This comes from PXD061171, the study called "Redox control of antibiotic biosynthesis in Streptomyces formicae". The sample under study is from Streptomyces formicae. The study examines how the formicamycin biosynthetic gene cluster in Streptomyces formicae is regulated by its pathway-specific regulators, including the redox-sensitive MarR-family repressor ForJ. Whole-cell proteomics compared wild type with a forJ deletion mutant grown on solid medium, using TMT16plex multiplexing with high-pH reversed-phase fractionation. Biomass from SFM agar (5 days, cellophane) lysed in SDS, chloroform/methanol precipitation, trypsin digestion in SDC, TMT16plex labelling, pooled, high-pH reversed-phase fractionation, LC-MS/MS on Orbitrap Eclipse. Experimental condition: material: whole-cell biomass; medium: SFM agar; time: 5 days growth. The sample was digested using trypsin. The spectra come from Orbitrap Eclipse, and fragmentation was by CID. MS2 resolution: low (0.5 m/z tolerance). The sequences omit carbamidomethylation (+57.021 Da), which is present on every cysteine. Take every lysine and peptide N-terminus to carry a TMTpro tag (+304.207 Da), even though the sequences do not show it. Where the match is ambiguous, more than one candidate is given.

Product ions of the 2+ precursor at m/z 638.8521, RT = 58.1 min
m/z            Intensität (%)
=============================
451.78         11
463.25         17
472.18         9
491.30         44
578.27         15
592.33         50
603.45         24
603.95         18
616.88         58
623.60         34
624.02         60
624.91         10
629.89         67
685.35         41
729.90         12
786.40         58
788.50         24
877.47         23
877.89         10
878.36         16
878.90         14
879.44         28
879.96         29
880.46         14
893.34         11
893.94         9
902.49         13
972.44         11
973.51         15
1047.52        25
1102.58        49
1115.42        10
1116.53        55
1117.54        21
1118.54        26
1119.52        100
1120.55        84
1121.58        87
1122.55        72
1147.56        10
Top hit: WTPVGGAER
Reliability: 0.99
Mods: only the fixed ones | Mass error: +0.0 ppm | Share of listed intensity explained: 30% | Cleavages seen: 6 of 8 | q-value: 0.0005 | Taxon: Streptomyces formicae | Precursor neutral mass: 1275.690 Da | Order taken from the database: P3-V4
Assignments: 685.35 is y7 | 786.40 is y8 | 491.30 is b1 | 592.33 is b2 | 788.50 is b4 | 902.49 is b6 | 973.51 is b7 | 1102.58 is b8 | 472.18 is y5-NH3 | 463.25 is a1 | 629.89 is p-H2O(2+)